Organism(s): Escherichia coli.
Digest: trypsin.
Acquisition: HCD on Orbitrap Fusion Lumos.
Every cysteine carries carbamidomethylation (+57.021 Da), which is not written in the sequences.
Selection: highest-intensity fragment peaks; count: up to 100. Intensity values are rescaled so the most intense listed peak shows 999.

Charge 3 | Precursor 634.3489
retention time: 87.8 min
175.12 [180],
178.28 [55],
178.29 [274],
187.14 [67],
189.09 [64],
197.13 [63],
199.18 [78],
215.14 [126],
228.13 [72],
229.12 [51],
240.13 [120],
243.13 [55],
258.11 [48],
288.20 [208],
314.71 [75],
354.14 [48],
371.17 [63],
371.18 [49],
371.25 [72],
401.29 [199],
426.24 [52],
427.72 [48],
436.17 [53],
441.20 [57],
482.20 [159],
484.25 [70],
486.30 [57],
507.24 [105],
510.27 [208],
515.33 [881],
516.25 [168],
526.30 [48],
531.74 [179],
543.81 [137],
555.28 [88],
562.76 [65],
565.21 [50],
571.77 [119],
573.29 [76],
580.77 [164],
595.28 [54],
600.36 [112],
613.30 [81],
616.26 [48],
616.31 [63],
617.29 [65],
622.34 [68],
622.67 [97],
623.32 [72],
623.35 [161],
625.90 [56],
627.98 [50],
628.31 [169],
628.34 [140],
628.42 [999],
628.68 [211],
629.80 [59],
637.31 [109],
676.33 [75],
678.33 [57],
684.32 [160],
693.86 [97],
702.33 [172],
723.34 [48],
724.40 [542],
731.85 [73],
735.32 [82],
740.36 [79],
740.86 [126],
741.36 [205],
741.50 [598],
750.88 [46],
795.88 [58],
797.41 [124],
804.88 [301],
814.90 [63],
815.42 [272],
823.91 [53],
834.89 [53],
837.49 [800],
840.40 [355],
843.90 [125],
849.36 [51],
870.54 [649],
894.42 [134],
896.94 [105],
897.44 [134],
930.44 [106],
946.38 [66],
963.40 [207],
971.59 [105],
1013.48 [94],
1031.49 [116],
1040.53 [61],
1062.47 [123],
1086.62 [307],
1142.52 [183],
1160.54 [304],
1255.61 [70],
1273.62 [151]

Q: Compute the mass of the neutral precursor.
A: 1900.025 Da, i.e. (m/z − 1.00728) × 3.

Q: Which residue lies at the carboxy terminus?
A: R, arginine.

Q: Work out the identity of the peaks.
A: 175.12 [y1], 288.20 [y2], 401.29 [y3], 515.33 [y4], 628.42 [y5], 314.71 [y5++], 741.50 [y6], 371.25 [y6++], 870.54 [y7], 971.59 [y8], 486.30 [y8++], 1086.62 [y9], 543.81 [y9++], 600.36 [y10++], 573.29 [b5], 702.33 [b6], 815.42 [b7], 930.44 [b8], 1031.49 [b9], 516.25 [b9++], 1160.54 [b10], 580.77 [b10++], 1273.62 [b11], 637.31 [b11++], 693.86 [b12++], 750.88 [b13++], 240.13 [b2-H2O], 426.24 [b4-H2O], 555.28 [b5-H2O], 684.32 [b6-H2O], 797.41 [b7-H2O], 1013.48 [b9-H2O], 507.24 [b9-H2O++], 1142.52 [b10-H2O], 571.77 [b10-H2O++], 1255.61 [b11-H2O], 628.31 [b11-H2O++], 628.34 [prec-H2O+++], 628.68 [prec-NH3+++], 215.14 [int. EL-CO], 228.13 [int. LN], 229.12 [int. VE], 243.13 [int. EL]

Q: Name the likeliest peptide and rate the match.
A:
1. EKSVEELN(+0.98)TELLNLLR (99%)

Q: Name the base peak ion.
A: It is y5 at m/z 628.42: the last 5 residues (LNLLR), charge 1+.

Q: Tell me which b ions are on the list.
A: b5, b6, b7, b8, b9, b10, b11, b12 and b13.

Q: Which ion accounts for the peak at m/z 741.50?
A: The ion y6 accounts for m/z 741.50: the last 6 residues (LLNLLR), charge 1+.